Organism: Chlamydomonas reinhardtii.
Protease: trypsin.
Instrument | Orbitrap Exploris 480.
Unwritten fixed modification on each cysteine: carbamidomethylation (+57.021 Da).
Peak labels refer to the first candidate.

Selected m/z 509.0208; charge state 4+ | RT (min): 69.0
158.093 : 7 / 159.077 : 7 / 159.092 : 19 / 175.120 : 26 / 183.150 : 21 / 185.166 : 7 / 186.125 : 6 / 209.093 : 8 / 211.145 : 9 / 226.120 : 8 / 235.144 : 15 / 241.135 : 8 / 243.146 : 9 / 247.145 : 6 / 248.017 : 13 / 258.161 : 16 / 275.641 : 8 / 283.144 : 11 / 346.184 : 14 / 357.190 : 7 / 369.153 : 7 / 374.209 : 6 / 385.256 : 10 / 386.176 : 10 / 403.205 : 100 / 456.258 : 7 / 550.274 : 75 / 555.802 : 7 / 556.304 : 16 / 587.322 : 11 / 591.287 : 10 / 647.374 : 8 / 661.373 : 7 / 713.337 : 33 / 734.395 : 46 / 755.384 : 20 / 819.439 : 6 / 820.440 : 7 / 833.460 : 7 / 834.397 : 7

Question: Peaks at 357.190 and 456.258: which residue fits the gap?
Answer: The spacing comes out at 99.068. That corresponds to valine (V), residue mass 99.068.

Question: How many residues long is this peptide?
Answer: The peptide is 17 residues long.

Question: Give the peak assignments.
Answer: y1 (175.12), y3 (346.18), y4 (403.21), y5 (550.27), y5++ (275.64), y6 (713.34), b2 (243.15), b3 (357.19), b4 (456.26), b7 (819.44), b9++ (555.80), y1-NH3 (158.09), y4-NH3 (386.18), b2-NH3 (226.12), int(PI-CO) (183.15), int(PI) (211.15), int(YPI) (374.21)

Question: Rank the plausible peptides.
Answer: NKNVSYLKYPIYFGGNR
Estimated probability: 99%
Close rivals: none close

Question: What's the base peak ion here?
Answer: The peak at m/z 403.205 is assigned to y4, which represents the last 4 residues (GGNR), charge 1+.

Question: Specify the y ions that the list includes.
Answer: y1, y3, y4, y5 and y6.

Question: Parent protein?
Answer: Cytochrome f (petA, P23577), residues 169 to 185.